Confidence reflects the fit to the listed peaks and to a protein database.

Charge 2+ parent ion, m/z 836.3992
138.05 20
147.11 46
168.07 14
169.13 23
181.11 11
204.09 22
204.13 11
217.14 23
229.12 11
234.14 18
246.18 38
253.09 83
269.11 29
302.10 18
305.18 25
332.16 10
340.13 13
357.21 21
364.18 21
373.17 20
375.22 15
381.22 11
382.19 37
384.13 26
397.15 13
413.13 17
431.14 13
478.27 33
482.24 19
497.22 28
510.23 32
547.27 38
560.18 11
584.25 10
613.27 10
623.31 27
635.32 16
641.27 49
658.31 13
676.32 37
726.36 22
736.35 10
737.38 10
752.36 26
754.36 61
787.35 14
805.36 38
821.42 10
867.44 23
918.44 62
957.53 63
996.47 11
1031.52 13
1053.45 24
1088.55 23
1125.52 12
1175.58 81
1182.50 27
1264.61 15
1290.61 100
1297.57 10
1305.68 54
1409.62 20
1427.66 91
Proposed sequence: LMHDSGIIEEGDEVK (high, 99%)
Formula: C70H114N18O27S
Monoisotopic mass: 1670.7822 Da
Cleavages seen: 12 of 14
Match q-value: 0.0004
Observed mass: 1670.784 Da
Cleavage: one end was not made by the enzyme
Order not shown by the fragments: L1-M2, G11-D12
Ion assignments: y1 = 147.11, a2 = 217.14, int(EV) = 229.12, y2 = 246.18, int(HD) = 253.09, int(MH) = 269.11, int(EGD) = 302.10, int(HDS) = 340.13, y3-H2O = 357.21, b3-H2O = 364.18, int(DSGI) = 373.17, y3 = 375.22, b3 = 382.19, int(MHD) = 384.13, int(HDSG) = 397.15, int(EEGD) = 431.14, b4 = 497.22, y5 = 547.27, b5 = 584.25, a6 = 613.27, b6 = 641.27, y6-H2O = 658.31, y6 = 676.32, a7 = 726.36, b7-H2O = 736.35, b7 = 754.36, y7-H2O = 787.35, y7 = 805.36, b8 = 867.44, y8 = 918.44, b9 = 996.47, y9 = 1031.52, y10 = 1088.55, b10 = 1125.52, y11 = 1175.58, y12 = 1290.61, b12 = 1297.57, y13 = 1427.66

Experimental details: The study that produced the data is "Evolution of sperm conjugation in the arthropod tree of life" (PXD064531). Sample conditions: organism: Cuerna striata; material: spermatostyles (pooled from several males); extract: SDS-PAGE gel slice, in-gel tryptic digest; fraction: gel slice 2. The proteins were cleaved with trypsin. The mass spectrometer used for acquisition was Orbitrap Fusion Lumos.